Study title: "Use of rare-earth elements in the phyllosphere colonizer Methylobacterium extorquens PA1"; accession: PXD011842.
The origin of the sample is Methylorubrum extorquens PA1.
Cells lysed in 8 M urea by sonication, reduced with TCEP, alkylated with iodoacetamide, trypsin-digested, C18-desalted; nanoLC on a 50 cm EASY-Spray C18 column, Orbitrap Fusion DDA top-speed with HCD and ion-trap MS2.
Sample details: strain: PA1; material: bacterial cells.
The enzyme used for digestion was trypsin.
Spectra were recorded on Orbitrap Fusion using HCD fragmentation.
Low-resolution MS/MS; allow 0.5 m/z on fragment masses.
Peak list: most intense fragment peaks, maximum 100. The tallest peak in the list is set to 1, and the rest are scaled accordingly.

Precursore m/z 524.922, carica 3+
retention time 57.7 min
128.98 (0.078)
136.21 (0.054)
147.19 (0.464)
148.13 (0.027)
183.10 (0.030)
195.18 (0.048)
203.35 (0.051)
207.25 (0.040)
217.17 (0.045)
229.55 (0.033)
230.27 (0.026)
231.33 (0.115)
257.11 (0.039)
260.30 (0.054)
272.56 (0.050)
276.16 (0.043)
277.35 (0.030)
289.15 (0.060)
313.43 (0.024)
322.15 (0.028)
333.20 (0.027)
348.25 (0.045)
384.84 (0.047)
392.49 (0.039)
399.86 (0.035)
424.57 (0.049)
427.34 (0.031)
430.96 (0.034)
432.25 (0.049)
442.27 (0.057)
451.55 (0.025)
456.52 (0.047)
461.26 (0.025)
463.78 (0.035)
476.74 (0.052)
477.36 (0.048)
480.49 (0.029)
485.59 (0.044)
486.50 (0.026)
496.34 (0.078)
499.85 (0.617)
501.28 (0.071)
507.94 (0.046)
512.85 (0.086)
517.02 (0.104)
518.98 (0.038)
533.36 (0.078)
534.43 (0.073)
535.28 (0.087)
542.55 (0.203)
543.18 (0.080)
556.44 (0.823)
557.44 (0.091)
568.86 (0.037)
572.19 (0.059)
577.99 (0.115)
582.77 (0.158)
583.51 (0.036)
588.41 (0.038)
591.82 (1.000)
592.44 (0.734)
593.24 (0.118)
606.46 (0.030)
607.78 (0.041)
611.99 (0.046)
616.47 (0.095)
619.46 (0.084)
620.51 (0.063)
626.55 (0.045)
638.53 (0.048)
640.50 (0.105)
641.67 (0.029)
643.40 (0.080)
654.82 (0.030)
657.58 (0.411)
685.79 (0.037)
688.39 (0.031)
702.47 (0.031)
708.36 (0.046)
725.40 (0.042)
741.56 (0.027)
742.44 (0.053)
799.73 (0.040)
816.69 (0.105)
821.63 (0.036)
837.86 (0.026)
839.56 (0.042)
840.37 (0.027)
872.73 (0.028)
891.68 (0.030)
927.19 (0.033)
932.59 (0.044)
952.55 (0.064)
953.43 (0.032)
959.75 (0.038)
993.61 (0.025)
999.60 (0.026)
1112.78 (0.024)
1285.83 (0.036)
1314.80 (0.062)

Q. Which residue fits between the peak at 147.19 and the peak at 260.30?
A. Taking the difference yields 113.11, in agreement with leucine or isoleucine (L/I), residue mass 113.08.

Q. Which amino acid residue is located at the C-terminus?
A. The residue is alanine (A).

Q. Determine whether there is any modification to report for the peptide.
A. No, there is none to report.

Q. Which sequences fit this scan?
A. {"TEMIHRDDLAMIGA": "99%"}

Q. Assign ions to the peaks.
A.
147.19 → y2
231.33 → b2
260.30 → y3
499.85 → b8++
556.44 → b9++
582.77 → b10-H2O++
591.82 → b10++
606.46 → y11++
657.58 → b11++

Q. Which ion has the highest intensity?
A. The signal at m/z 591.82 corresponds to b10++, namely the first 10 residues (TEMIHRDDLA), charge 2+.

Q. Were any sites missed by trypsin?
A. Uncut after R6; total 1.

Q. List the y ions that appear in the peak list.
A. y2, y3 and y11.